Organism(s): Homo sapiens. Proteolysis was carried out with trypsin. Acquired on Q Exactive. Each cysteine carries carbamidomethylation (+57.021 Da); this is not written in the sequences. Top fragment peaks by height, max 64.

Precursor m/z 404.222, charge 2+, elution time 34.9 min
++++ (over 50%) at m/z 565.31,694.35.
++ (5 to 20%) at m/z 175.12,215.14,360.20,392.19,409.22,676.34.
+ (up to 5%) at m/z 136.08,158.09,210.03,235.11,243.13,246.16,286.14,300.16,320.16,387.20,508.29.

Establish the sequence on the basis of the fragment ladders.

The 2+ precursor at m/z 404.222 corresponds to a neutral mass of 806.429 Da.

From a start of water plus a proton (19.018), the y ions read from the C-terminal end:
y1 175.12: +156.10 = R
y2 246.16: +71.04 = A
y3 409.22: +163.06 = Y
y4 508.29: +99.07 = V
y5 565.31: +57.02 = G
y6 694.35: +129.04 = E
From the final y ion to the whole peptide (MH+): 113.09 = L/I

Beginning at a proton (1.007), read the b ions from the N-terminus:
b2 243.13: +242.12 = possibly E + L/I, or K + N
b3 300.16: +57.03 = G

The peptide comes out as IEGVYAR, calculated mass 806.429 Da. The mass differences alone cannot distinguish L from I.

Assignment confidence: almost certain, 99%
Matched peaks: imm. Y (136.08), y1-NH3 (158.09), y1 (175.12), a2 (215.14), int(YA) (235.11), b2 (243.13), y2 (246.16), int(EGV) (286.14), b3 (300.16), int(GVY) (320.16), y3-NH3 (392.19), y3 (409.22), y4 (508.29), y5 (565.31), y6-H2O (676.34), y6 (694.35)